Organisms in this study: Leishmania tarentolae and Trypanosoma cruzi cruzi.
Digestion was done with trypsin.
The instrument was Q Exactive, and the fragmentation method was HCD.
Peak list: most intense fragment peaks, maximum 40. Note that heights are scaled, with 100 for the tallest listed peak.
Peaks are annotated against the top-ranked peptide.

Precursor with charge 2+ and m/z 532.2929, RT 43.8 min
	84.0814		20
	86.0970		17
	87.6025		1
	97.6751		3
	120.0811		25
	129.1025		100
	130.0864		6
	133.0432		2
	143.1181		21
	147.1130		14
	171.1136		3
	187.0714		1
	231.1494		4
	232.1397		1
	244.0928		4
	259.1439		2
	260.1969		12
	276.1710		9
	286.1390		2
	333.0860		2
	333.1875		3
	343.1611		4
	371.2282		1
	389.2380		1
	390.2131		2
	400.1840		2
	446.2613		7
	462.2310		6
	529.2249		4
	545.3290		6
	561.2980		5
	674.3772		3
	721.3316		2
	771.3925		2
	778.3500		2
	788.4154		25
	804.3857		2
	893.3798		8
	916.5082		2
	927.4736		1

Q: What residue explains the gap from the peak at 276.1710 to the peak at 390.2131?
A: Observed 114.0421, residue mass 114.0429, matched to asparagine (N).

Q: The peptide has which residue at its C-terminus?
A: Lysine, i.e. K.

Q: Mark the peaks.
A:
  129.1025 y1-H2O
  120.0811 imm(F)
  788.4154 y7
  84.0814 imm(K-NH3)
  86.0970 imm(L/I)
  147.1130 y1
  260.1969 y2
  276.1710 b2
  446.2613 y4
  545.3290 y5
  130.0864 y1-NH3
  244.0928 int. NE
  343.1611 int. NEV
  674.3772 y6
  286.1390 int. EVG
  390.2131 b3
  771.3925 y7-NH3
  400.1840 int. NEVG
  259.1439 b2-NH3
  804.3857 b7
  916.5082 y8
  371.2282 y3-H2O
  187.0714 int. GE
  389.2380 y3

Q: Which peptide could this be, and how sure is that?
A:
- FKNEVGEIK, 99%

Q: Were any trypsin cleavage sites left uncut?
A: 1 missed: after K2.

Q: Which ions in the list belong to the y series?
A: y1, y2, y3, y4, y5, y6, y7 and y8.